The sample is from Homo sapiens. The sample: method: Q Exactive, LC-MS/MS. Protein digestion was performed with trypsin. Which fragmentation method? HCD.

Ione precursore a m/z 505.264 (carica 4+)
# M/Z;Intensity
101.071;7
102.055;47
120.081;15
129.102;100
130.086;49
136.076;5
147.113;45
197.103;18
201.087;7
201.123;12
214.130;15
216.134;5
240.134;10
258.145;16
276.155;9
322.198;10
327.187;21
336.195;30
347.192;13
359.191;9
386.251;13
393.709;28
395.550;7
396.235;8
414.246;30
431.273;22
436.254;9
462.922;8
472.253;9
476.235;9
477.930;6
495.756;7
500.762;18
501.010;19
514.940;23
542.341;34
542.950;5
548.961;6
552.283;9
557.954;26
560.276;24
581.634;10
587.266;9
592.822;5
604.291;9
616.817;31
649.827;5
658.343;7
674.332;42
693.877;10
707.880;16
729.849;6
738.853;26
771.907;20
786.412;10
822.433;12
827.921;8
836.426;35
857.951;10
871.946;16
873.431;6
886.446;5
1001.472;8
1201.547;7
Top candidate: GRLSKEDIERMVQEAEK
Confidence in the match: firm, 99%
Mods: none
Chemical formula: C83H144N26O30S
Theoretical neutral mass: 2017.0262 Da
Backbone bonds with an ion: 14 of 16
Protein match: Heat shock cognate 71 kDa protein (HSPA8, P11142)
Residues: 508-524
Species: Homo sapiens
Measured neutral mass: 2017.027 Da
Fragment ions:
* 129.102 = y1-H2O
* 130.086 = y1-NH3
* 102.055 = Imm-E
* 147.113 = y1
* 674.332 = y11 2+
* 836.426 = b14 2+
* 542.341 = b5
* 616.817 = y10 2+
* 414.246 = b4
* 336.195 = b6 2+
* 393.709 = b7 2+
* 738.853 = y12 2+
* 557.954 = b14 3+
* 560.276 = y9 2+
* 514.940 = b13 3+
* 327.187 = b6-H2O 2+
* 771.907 = b13 2+
* 501.010 = prec-NH3 4+
* 500.762 = prec-H2O 4+
* 197.103 = b2-NH3
* 871.946 = b15 2+
* 707.880 = b12 2+
* 258.145 = y2-H2O
* 214.130 = b2
* 386.251 = a4
* 347.192 = y3
* 201.123 = internal LS
* 581.634 = b15 3+
* 786.412 = b7
* 472.253 = b12 3+
* 587.266 = y5-NH3
* 476.235 = y4
* 276.155 = y2
* 604.291 = y5
* 827.921 = b14-NH3 2+
* 396.235 = b4-H2O
* 395.550 = b10 3+
* 101.071 = Imm-Q
* 658.343 = b11 2+
* 201.087 = internal EA
* 495.756 = y8 2+
* 729.849 = y12-H2O 2+
* 216.134 = internal SK
* 592.822 = b10 2+
* 649.827 = b11-NH3 2+